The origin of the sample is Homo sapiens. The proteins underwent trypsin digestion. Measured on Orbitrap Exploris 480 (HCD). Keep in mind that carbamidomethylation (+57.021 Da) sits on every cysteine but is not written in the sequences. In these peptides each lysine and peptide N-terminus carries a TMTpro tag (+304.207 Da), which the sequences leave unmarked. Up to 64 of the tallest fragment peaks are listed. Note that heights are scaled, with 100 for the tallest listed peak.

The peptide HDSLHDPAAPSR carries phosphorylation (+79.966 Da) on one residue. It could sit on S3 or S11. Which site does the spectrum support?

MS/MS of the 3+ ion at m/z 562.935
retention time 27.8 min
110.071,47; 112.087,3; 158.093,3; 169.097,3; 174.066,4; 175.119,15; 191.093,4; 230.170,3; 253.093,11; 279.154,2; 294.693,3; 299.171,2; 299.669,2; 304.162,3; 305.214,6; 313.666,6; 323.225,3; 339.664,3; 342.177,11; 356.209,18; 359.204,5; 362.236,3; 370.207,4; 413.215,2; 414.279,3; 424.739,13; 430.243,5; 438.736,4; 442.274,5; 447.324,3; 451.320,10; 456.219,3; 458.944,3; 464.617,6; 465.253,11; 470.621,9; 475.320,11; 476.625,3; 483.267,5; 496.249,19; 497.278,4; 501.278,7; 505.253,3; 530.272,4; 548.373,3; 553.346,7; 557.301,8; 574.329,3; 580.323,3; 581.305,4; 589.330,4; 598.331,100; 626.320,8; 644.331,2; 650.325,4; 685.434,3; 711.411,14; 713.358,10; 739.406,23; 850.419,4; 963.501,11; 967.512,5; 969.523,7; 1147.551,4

A fit to y6 at 598.331, y7 at 713.358 and y9 at 963.501 is obtained with S3 and not with S11. The site is S3: HDS(+79.97)LHDPAAPSR.

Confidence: high
Assignments:
- 110.071: Imm-H
- 112.087: Imm-R-NH3
- 158.093: y1-NH3
- 169.097: int PA
- 175.119: y1
- 253.093: int HD
- 279.154: b2 2+
- 299.669: y6 2+
- 305.214: whole tag
- 313.666: b3-H3PO4 2+
- 342.177: y3-NH3
- 359.204: y3
- 370.207: b4-H3PO4 2+
- 413.215: y4-NH3
- 414.279: a1
- 430.243: y4
- 438.736: b5-H3PO4 2+
- 442.274: b1
- 483.267: y5-H2O
- 496.249: b6-H3PO4 2+
- 501.278: y5
- 530.272: p-H3PO4 3+
- 557.301: b2
- 580.323: y6-H2O
- 581.305: y6-NH3
- 598.331: y6
- 626.320: b3-H3PO4
- 713.358: y7
- 739.406: b4-H3PO4
- 850.419: y8
- 963.501: y9
- 1147.551: y11-H3PO4